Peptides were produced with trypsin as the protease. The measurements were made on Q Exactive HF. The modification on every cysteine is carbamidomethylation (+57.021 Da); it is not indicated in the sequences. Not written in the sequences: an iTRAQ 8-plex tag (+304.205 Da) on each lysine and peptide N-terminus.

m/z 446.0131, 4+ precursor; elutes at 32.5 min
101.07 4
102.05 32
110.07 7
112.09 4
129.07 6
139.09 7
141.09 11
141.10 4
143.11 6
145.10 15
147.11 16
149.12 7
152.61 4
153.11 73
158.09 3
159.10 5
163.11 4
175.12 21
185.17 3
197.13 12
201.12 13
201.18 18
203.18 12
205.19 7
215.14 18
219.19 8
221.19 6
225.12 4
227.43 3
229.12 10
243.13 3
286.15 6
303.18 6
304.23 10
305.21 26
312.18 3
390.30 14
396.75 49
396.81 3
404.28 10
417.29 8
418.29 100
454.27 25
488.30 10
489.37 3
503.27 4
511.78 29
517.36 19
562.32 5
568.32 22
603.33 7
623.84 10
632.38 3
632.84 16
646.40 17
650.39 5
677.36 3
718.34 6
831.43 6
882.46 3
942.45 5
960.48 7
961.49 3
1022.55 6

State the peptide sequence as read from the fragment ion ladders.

Since the precursor at m/z 446.0131 has charge 4+, its neutral mass is 1780.023 Da.

y-ion series, C-terminus onward, starting at 19.018 (water plus a proton):
y1 175.12: +156.10 = R
y2 303.18: +128.06 = Q
y? 1022.55: +719.37 = unidentified residues
From the last y ion to the whole peptide (MH+): 758.48 = unidentified residues

The b series is read from the N-terminus and starts from a proton (1.007):
b1 418.29: +417.28 = L/I with the terminal +304.21
b2 517.36: +99.07 = V
b3 646.40: +129.04 = E

b 646.40 plus y 1022.55 differs from the neutral mass plus two protons by 113.09 = L/I

From these steps alone: LVEL[719.37]QR. Leu and Ile weigh the same, so both are written L.

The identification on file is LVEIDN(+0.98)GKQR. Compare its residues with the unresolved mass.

The gap of 719.37 is DN(+0.98)GK(+304.21), calculated 719.376.
The whole peptide comes to 1780.030 Da, against 1780.023 measured.

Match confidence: 0.99
Assignments: imm Q at 101.07, imm E at 102.05, imm R-NH3 at 112.09, y1-NH3 at 158.09, y1 at 175.12, int VE-CO at 201.12, int EI-CO at 215.14, int EI-H2O at 225.12, int VE at 229.12, int EI at 243.13, y2-NH3 at 286.15, y2 at 303.18, a1 at 390.30, y4(2+) at 396.75, b1 at 418.29, y5(2+) at 454.27, a2 at 489.37, y6-NH3(2+) at 503.27, y6(2+) at 511.78, b2 at 517.36, y7(2+) at 568.32, y8-H2O(2+) at 623.84, y8(2+) at 632.84, b3 at 646.40, y6 at 1022.55